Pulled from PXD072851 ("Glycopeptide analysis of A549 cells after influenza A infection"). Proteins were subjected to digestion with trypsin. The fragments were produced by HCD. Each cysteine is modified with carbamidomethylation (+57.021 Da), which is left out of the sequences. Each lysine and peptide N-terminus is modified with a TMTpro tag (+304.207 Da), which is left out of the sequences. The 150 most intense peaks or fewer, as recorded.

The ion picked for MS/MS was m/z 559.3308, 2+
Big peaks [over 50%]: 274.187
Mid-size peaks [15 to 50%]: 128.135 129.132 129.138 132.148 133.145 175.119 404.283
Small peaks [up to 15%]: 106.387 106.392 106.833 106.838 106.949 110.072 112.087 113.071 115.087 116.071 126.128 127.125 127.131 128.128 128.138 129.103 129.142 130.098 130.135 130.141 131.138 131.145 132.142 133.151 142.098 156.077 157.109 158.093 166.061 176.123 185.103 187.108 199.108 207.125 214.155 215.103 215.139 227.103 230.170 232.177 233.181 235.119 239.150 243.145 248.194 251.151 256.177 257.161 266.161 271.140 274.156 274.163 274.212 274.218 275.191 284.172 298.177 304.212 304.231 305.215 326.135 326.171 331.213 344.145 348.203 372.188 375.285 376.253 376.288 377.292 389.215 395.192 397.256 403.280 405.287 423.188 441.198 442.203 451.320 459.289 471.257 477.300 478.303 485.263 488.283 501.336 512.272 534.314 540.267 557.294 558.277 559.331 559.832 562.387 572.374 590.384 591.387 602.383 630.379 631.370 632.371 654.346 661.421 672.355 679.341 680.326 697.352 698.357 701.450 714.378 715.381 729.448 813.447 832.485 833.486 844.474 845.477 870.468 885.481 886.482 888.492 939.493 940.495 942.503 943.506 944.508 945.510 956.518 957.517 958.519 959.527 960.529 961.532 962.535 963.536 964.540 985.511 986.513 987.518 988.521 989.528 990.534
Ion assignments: 112.087 [imm. R-NH3] | 126.128 [reporter] | 127.125 [reporter] | 127.131 [reporter] | 128.128 [reporter] | 128.135 [reporter] | 128.138 [reporter] | 129.132 [reporter] | 129.138 [reporter] | 129.142 [reporter] | 130.135 [reporter] | 130.141 [reporter] | 131.138 [reporter] | 131.145 [reporter] | 132.142 [reporter] | 132.148 [reporter] | 133.145 [reporter] | 133.151 [reporter] | 157.109 [y(1)-H2O] | 158.093 [y(1)-NH3] | 175.119 [y(1)] | 176.123 [y(1) 13C] | 187.108 [int. VD-CO] | 199.108 [int. PE-CO] | 215.103 [int. VD] | 227.103 [int. PE] | 256.177 [y(2)-H2O] | 257.161 [y(2)-NH3] | 274.187 [y(2)] | 275.191 [y(2) 13C] | 305.215 [tag ion] | 326.135 [int. EVD-H2O] | 326.171 [int. PEV] | 344.145 [int. EVD] | 372.188 [y(3)-NH3] | 376.288 [a(1)] | 377.292 [a(1) 13C] | 389.215 [y(3)] | 404.283 [b(1)] | 405.287 [b(1) 13C] | 441.198 [int. PEVD] | 442.203 [int. PEVD 13C] | 471.257 [y(4)-NH3] | 488.283 [y(4)] | 501.336 [b(2)] | 540.267 [int. PEVDV] | 559.331 [parent(2+)] | 559.832 [parent(2+) 13C] | 602.383 [a(3)] | 630.379 [b(3)] | 697.352 [y(6)-NH3] | 698.357 [y(6)-NH3 13C] | 701.450 [a(4)] | 714.378 [y(6)] | 715.381 [y(6) 13C] | 729.448 [b(4)] | 844.474 [b(5)] | 845.477 [b(5) 13C]
Best hit: VPEVDVR
Estimated confidence: 99%
Modifications: only the fixed ones
Elemental formula: C43[13C]7H85N11[15N]2O15
Share of listed intensity explained: 79%
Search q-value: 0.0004
Protein: Neuroblast differentiation-associated protein AHNAK (AHNAK, Q09666)
Protein positions: 600-606
Protein's organism: Homo sapiens